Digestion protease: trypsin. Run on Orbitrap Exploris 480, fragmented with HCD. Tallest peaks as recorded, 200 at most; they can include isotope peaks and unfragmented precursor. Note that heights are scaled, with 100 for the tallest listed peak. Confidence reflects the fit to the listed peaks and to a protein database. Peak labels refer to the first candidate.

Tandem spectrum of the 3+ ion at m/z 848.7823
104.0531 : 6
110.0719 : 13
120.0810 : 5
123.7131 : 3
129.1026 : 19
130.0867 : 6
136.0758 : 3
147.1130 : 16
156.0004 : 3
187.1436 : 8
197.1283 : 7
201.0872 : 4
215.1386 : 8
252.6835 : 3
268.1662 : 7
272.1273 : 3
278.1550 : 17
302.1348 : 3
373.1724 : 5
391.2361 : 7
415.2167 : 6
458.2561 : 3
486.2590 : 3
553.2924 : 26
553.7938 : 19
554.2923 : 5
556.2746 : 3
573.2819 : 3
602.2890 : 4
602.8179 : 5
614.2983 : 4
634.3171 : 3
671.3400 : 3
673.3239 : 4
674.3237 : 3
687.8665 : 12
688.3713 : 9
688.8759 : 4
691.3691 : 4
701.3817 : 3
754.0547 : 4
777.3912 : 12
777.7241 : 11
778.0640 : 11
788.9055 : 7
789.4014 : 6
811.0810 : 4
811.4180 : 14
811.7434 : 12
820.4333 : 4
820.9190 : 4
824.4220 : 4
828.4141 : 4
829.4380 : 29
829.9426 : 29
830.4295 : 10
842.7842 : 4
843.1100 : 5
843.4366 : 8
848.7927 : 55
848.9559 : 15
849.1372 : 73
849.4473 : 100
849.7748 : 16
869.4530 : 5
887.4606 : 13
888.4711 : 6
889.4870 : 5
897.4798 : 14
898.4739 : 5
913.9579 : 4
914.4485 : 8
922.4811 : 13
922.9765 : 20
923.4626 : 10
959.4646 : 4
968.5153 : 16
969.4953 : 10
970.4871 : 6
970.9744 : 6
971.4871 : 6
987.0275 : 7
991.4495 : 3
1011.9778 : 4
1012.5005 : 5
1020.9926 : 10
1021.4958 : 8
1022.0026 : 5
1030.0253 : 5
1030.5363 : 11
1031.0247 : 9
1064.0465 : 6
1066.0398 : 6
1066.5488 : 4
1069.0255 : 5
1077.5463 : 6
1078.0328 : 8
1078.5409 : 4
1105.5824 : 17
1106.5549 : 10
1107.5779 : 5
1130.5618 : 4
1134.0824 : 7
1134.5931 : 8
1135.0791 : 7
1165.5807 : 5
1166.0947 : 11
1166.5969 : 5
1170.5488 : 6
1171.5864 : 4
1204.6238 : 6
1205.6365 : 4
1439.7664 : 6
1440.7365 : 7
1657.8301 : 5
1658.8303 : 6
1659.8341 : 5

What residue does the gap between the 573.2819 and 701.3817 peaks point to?
The two peaks differ by 128.0998; this matches lysine (K), residue mass 128.0950.

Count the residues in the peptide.
Length: 23 residues.

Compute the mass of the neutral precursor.
The m/z less the proton mass (1.00728), all multiplied by 3, is 2543.325 Da.

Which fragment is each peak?
147.11 y1+; 278.16 y2+; 391.24 y3+; 897.48 y7+; 968.52 y8+; 1105.58 y9+; 553.29 y9++; 1204.62 y10+; 602.82 y10++; 687.87 y12++; 1657.83 y15+; 829.44 y15++; 922.48 y16++; 1030.03 y18++; 1165.58 y21++; 811.08 y22+++; 215.14 b2+; 415.22 b4+; 486.26 b5+; 573.28 b6+; 701.38 b7+; 887.46 b8+; 614.30 b12++; 1439.77 b14+; 788.91 b15++; 824.42 b16++; 1020.99 b19++; 1077.55 b20++; 1134.08 b21++; 129.10 y1-H2O+; 130.09 y1-NH3+; 820.43 y15-H2O++; 820.92 y15-NH3++; 913.96 y16-NH3++; 197.13 b2-H2O+; 268.17 b3-H2O+; 869.45 b8-H2O+; 1011.98 b19-H2O++; 1012.50 b19-NH3++; 1069.03 b20-NH3++; 187.14 a2+; 458.26 a5+; 842.78 prec-H2O+++; 201.09 internal AE; 302.13 internal TAE; 373.17 internal TAEA; 104.05 Imm-M; 110.07 Imm-H; 136.08 Imm-Y; 553.79 y9++ 13C; 554.29 y9++ 13C2; 688.37 y12++ 13C; 688.88 y12++ 13C2; 789.40 b15++ 13C; 829.94 y15++ 13C; 888.47 b8+ 13C; 922.98 y16++ 13C; 1021.50 b19++ 13C; 1022.00 b19++ 13C2; 1134.59 b21++ 13C; 1205.64 y10+ 13C; 1658.83 y15+ 13C; 1659.83 y15+ 13C2

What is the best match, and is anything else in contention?
LTAEASKWPADGLVHAYETLLMK
Match probability: 99%